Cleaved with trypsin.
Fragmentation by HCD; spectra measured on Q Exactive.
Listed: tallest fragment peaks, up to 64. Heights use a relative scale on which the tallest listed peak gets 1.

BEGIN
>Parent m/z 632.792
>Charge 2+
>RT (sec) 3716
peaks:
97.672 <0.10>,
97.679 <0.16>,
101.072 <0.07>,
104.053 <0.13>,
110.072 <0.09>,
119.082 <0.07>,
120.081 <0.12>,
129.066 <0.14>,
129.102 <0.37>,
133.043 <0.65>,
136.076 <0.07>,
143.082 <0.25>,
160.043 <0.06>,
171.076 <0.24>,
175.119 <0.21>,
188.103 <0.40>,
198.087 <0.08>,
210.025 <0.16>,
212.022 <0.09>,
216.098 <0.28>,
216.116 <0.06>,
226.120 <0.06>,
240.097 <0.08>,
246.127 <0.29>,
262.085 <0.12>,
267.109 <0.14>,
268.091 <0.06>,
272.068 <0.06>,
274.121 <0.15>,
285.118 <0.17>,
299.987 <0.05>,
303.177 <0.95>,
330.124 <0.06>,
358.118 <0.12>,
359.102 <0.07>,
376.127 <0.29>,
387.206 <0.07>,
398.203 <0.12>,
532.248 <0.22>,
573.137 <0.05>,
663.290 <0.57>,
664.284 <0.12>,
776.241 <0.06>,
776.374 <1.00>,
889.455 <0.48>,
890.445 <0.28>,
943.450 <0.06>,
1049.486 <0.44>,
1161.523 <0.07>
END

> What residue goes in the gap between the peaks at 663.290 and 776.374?
It works out to 113.084, which fits leucine or isoleucine (L/I) (residue mass 113.084).

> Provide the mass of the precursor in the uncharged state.
The value is 1263.569 Da, the product of (m/z − 1.00728) and 2.

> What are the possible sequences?
NTC[+57.0215]ILMNDQR 0.99

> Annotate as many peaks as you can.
{"101.07": "Q immonium", "104.05": "M immonium", "133.04": "C(cam) immonium", "175.12": "y1", "188.10": "a2", "198.09": "b2-H2O", "216.10": "b2", "246.13": "internal-C[+57.0215]I-CO", "262.09": "internal-TC[+57.0215]", "274.12": "internal-C[+57.0215]I", "303.18": "y2", "358.12": "b3-H2O", "359.10": "b3-NH3", "376.13": "b3", "387.21": "internal-C[+57.0215]IL", "532.25": "y4", "663.29": "y5", "776.37": "y6", "889.46": "y7", "1049.49": "y8"}

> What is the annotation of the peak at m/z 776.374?
m/z: 776.374 | Ion: y6 | Description: the last 6 residues (LMNDQR), charge 1+

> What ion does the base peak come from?
m/z 776.374 represents y6, namely the last 6 residues (LMNDQR), charge 1+.

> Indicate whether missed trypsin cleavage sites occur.
Count: 0.